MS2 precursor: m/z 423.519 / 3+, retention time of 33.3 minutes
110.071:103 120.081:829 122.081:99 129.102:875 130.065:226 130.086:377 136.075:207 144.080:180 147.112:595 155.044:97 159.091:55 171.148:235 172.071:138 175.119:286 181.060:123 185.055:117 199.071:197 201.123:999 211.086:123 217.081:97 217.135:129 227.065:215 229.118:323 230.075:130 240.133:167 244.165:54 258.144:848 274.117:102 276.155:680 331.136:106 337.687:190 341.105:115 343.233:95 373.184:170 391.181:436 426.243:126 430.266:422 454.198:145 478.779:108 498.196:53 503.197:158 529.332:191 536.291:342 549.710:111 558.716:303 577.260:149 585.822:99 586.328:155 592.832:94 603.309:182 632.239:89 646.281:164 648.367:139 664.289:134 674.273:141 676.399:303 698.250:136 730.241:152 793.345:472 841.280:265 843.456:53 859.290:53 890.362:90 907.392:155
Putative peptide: VEDNFSWDEK
Confidence: confident, 99%
Alternatives: none
Modifications: none; Formula: C56H77N13O21; Intensity explained: 52%; Cleavages seen: 6 of 9; Protein match: Zinc finger protein 397 (ZNF397, Q8NF99); Species: Homo sapiens; Neutral mass: 1267.535 Da
Fragment matches: 147.112 = y1+ | 276.155 = y2+ | 391.181 = y3+ | 577.260 = y4+ | 664.289 = y5+ | 229.118 = b2+ | 129.102 = y1-H2O+ | 130.086 = y1-NH3+ | 258.144 = y2-H2O+ | 646.281 = y5-H2O+ | 793.345 = y6-H2O+ | 907.392 = y7-H2O+ | 454.198 = y7-H2O++ | 674.273 = b6-H2O+ | 201.123 = a2+ | 230.075 = int DN | 274.117 = int SW | 120.081 = immonium F | 159.091 = immonium W

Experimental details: The sample was taken from Homo sapiens. Protease for the digest: trypsin. Fragmentation type: HCD.